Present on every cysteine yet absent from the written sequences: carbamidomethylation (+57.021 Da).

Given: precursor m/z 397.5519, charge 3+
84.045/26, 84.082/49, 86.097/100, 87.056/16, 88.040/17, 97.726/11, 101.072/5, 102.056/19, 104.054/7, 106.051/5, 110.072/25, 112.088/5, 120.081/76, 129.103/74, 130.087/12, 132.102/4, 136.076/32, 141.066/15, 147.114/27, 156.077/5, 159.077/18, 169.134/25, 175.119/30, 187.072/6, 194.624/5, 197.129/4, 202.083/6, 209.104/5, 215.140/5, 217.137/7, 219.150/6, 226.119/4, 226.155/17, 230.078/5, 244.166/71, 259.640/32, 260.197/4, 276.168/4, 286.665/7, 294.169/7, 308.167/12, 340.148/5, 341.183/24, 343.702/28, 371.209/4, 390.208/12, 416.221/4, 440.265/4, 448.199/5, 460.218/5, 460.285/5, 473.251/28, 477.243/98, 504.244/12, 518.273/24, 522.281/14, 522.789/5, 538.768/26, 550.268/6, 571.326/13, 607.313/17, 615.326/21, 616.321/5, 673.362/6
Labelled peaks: 175.119 y1 +R, 276.168 y2 +T, 390.208 y3 +N, 477.243 y4 +S, 673.362 y6 +PV, 522.281 y9(2+) +VRD, 518.273 b4, 259.640 b4(2+), 615.326 b5 +P, 308.167 b5(2+), 460.218 y4-NH3, 219.150 a2, 87.056 N immonium, 88.040 D immonium, 112.088 R-NH3 immonium, 120.081 F immonium
ID: FVRDPVSNTR
Reliability: 99%
Lower-ranked matches: none
Modified residues: none
Elemental formula: C51H83N17O16
Precursor mass error: +11.3 ppm
Matched intensity: 32%
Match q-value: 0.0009
Source protein: Laminin subunit beta-1 (NEMVEDRAFT_v1g187372, A7S9X8)
Protein positions: 669-678
Residues the ladder does not order: V2-D4

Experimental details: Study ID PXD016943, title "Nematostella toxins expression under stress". Sample from Nematostella vectensis. Sample details: material: whole polyps (3 females pooled); strain: North Carolina population; treatment: control (20 °C, normal conditions). Peptides were generated by digestion with trypsin. Instrument: Q Exactive, HCD.